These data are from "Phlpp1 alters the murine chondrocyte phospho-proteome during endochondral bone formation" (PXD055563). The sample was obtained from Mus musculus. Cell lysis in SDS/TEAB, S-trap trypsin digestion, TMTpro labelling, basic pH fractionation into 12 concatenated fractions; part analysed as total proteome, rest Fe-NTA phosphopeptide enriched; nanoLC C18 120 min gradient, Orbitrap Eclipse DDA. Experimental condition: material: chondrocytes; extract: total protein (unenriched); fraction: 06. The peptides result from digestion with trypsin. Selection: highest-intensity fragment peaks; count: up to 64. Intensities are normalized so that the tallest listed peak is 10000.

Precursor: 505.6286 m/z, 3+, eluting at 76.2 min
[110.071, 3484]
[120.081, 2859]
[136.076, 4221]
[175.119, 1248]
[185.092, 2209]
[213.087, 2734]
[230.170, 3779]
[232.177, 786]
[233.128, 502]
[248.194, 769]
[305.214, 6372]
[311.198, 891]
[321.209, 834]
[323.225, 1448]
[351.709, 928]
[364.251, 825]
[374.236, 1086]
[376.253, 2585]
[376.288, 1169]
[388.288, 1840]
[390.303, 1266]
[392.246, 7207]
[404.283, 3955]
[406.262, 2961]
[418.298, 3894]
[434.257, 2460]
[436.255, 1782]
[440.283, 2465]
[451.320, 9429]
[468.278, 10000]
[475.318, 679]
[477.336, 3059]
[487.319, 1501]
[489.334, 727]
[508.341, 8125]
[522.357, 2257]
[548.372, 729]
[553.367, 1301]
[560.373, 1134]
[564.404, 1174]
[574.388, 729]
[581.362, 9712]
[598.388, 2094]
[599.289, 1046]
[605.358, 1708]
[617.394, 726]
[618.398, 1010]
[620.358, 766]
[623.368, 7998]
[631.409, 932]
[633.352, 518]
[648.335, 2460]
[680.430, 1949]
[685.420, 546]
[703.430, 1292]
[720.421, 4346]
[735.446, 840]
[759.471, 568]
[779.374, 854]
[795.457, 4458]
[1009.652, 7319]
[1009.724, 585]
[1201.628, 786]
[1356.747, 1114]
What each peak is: 468.278 b1, 581.362 b2, 451.320 y1, 508.341 y2, 623.368 y3, 305.214 intact tag, 795.457 b4, 720.421 y4, 136.076 Imm-Y, 213.087 int DP, 440.283 a1, 185.092 int DP-28, 680.430 b3, 605.358 y3-18, 553.367 a2, 351.709 y4-18^2+
Candidate sequences:
* [TMTpro]-YLVDPDGK[TMTpro] [very high, 99%]
Bonds covered: 7 of 7 | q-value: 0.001 | Protein match: Glutathione peroxidase 7 (Gpx7, Q99LJ6) | Residues: 146-153 | Residues whose order the peaks leave open: none